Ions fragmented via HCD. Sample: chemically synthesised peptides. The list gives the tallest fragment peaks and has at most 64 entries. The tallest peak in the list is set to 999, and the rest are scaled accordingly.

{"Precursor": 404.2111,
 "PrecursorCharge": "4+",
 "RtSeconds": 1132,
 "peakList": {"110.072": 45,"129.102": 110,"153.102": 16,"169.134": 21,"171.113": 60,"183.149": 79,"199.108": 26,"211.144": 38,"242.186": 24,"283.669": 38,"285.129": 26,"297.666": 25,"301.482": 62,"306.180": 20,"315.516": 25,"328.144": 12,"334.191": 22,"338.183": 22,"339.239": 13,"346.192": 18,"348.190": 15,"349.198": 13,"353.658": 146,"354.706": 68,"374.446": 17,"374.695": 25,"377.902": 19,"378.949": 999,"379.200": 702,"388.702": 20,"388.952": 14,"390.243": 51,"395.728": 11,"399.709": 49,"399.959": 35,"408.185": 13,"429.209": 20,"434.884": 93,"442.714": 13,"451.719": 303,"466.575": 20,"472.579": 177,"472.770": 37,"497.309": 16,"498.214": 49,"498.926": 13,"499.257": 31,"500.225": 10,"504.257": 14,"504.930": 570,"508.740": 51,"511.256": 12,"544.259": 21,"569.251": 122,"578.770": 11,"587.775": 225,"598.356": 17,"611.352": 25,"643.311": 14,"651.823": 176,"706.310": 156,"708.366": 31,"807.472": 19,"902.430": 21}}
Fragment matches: 378.949 (y13^4+), 379.200 (y13^4+ M+1), 504.930 (y13^3+), 451.719 (y7^2+), 587.775 (y10^2+), 472.579 (y12^3+), 651.823 (y11^2+), 706.310 (y5), 353.658 (y5^2+), 569.251 (y4), 434.884 (y11^3+), 183.149 (int. PL-CO), 301.482 (y7^3+), 171.113 (a2), 508.740 (y8^2+), 399.709 (p-H2O^4+), 498.214 (y3), 110.072 (imm H), 211.144 (int. PL), 399.959 (p-NH3^4+), 708.366 (y12^2+), 199.108 (b2), 285.129 (y4^2+), 611.352 (int. PLKSAN), 242.186 (int. LK), 338.183 (y2), 544.259 (y9^2+), 902.430 (y7), 598.356 (b6), 497.309 (int. PLKSA), 348.190 (b7-NH3^2+), 643.311 (y11-NH3^2+), 339.239 (int. PLK), 349.198 (b10^3+), 578.770 (y10-H2O^2+), 500.225 (y8-NH3^2+)
Best candidate: TPLKSANPVHAC(cam)YR
Posterior probability: 0.99
Mods: carbamidomethylation on C12
Calculated monoisotopic mass: 1612.8144 Da
Bonds covered: 11 of 13
Precursor neutral mass: 1612.815 Da
Residues whose order the peaks leave open: P8-V9, Y13-R14